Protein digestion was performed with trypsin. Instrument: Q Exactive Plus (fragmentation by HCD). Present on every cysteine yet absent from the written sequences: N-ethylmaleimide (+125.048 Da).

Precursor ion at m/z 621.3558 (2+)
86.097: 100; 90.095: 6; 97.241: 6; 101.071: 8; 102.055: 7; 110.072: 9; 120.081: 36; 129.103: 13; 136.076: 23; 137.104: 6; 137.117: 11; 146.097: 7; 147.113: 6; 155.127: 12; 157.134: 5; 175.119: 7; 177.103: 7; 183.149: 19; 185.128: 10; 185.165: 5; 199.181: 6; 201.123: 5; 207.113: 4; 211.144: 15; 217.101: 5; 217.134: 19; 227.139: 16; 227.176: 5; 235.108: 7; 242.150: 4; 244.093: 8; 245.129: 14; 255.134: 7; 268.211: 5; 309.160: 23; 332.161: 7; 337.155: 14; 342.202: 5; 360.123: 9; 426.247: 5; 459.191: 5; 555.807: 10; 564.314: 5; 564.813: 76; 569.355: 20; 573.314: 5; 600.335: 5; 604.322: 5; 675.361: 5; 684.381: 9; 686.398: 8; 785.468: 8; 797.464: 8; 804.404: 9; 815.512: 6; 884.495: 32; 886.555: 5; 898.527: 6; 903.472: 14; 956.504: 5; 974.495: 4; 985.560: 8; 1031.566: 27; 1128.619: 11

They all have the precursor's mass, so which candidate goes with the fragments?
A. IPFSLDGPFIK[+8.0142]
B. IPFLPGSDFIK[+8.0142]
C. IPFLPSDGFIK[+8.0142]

IPFSLDGPFIK[+8.0142], listed as A. Matched b and y ions by option: 11 for A, 8 for B and 8 for C.

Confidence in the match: confident, 99%
Peak annotations:
  86.10 imm. L/I
  564.81 y10^2+
  120.08 imm. F
  884.50 y8
  1031.57 y9
  569.36 y5
  183.15 a2
  217.13 internal PF-28
  211.14 b2
  245.13 internal PF
  155.13 y1
  1128.62 y10
  137.12 y1-18
  555.81 y10-18^2+
  684.38 y6
  797.46 y7
  332.16 internal PFS
  235.11 internal FS
  268.21 y2
  201.12 internal SL
  974.50 b9
  207.11 internal FS-28